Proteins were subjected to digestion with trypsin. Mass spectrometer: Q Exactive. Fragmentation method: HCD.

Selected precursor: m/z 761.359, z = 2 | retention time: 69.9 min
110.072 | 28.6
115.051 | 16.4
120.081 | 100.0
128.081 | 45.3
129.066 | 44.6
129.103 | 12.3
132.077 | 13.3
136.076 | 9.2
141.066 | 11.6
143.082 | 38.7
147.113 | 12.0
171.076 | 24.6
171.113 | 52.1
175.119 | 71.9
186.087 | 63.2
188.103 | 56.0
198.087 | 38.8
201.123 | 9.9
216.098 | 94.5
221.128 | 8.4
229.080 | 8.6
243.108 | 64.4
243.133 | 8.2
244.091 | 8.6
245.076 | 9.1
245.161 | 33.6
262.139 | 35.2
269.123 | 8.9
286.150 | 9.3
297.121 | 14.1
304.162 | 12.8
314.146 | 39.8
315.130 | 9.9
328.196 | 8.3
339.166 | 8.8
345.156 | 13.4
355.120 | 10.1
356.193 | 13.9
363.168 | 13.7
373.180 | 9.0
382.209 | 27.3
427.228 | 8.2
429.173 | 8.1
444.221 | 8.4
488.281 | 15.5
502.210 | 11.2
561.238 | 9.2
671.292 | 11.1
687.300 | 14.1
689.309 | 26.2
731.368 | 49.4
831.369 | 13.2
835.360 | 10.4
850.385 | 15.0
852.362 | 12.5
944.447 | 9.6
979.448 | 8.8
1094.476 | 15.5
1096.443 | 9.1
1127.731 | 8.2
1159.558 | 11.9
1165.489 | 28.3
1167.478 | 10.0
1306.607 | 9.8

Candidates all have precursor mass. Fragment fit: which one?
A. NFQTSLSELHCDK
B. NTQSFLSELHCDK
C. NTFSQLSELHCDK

Choose C, NTFSQLSELHCDK. Count of matched b and y ions: 5 for A, 7 for B and 9 for C.

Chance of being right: 99%
Peak annotations: imm(F) = 120.081; b2 = 216.098; a2 = 188.103; b2-H2O = 198.087; y2 = 262.139; imm(H) = 110.072; b3 = 363.168; b3-H2O = 345.156; y7 = 831.369; y1-H2O = 129.103; y1 = 147.113; y10 = 1159.558; y4 = 502.210; y11 = 1306.607; y8 = 944.447; b5-NH3 = 561.238